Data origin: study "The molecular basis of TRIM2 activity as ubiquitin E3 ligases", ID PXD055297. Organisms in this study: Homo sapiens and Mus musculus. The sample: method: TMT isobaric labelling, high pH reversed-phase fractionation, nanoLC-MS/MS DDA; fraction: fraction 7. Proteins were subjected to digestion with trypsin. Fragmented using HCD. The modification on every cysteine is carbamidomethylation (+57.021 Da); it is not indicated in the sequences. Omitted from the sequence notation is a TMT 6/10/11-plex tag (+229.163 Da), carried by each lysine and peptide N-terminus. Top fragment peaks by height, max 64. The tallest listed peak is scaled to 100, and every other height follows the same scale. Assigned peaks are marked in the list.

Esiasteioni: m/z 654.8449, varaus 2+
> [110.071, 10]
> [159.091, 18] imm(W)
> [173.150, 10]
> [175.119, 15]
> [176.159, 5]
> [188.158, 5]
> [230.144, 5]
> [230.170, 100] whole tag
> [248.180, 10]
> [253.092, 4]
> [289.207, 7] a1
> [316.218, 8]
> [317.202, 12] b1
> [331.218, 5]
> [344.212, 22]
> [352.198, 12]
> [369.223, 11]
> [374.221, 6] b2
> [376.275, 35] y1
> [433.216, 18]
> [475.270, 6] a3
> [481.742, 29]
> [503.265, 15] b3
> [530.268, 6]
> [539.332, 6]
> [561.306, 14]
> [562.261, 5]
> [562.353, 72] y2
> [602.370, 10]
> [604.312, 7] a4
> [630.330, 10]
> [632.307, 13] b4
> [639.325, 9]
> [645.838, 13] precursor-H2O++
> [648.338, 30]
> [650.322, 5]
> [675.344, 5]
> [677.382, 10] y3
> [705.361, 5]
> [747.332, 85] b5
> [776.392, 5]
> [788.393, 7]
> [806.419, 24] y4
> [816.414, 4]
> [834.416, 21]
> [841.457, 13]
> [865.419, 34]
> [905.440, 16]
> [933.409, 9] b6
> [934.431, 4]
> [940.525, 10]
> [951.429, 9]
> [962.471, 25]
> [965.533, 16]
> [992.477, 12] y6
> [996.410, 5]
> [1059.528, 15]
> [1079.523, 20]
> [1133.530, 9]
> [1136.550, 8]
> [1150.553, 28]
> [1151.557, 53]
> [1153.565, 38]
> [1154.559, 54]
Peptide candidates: {"SGEEDWK": "99%"}
Chemical formula: C52[13C]8H91N11[15N]2O19; Bond coverage: 6 of 6; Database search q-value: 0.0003
Likely co-fragmented peptide: TTESWAPPPENVNHR/3 at m/z 655.33, with y1 175.119, b3 561.306, b4 648.338, b5 834.416, y7 865.419, y8 962.471, y9 1059.528